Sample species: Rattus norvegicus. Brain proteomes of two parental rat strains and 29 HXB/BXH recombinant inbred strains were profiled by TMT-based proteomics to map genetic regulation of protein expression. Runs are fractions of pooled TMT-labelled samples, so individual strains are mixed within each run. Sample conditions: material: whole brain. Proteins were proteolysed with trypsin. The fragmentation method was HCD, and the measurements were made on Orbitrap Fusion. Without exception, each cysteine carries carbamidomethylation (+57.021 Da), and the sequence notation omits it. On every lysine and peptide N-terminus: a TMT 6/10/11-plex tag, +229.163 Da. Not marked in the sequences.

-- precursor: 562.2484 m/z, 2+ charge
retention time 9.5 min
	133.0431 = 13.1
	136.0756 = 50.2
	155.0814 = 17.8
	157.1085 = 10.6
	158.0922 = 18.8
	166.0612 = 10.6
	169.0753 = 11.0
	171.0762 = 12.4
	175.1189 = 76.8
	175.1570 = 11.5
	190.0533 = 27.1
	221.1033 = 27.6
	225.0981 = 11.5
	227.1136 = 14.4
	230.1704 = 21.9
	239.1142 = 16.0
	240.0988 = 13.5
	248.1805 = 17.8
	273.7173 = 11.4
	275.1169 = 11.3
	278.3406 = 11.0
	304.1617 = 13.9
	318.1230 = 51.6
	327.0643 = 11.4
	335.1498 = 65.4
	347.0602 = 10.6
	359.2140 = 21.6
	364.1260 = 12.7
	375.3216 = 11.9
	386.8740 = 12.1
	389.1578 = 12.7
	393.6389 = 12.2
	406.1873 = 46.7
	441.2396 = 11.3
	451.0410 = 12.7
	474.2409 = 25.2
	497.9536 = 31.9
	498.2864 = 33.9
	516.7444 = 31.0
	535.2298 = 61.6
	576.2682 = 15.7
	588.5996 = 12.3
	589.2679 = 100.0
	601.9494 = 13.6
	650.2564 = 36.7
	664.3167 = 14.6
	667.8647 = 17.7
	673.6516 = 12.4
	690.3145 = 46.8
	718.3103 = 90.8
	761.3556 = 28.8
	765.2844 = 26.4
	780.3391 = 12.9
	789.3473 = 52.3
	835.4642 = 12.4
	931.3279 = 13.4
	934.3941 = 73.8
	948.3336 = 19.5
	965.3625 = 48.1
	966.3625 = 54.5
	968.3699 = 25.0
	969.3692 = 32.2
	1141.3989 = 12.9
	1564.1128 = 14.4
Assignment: EDDEACR
P(correct): 0.99
PTMs: only the fixed ones
Chemical formula: C40[13C]4H71N12[15N]O19S
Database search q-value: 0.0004
Protein match: NAD(P)H pyrophosphatase NUDT13, mitochondrial (Nudt13, B2GV51)
Position in protein: 35-41
Taxon: Rattus norvegicus
What each peak is:
y1	175.1189
y2	335.1498
y3	406.1873
y4	535.2298
y5	650.2564
y6	765.2844
b1	359.2140
b2	474.2409
b3	589.2679
b4	718.3103
b5	789.3473
y1-H2O	157.1085
y1-NH3	158.0922
y2-NH3	318.1230
y3-NH3	389.1578
a4	690.3145
a5	761.3556
imm(C(cam))	133.0431
cleaved tag	230.1704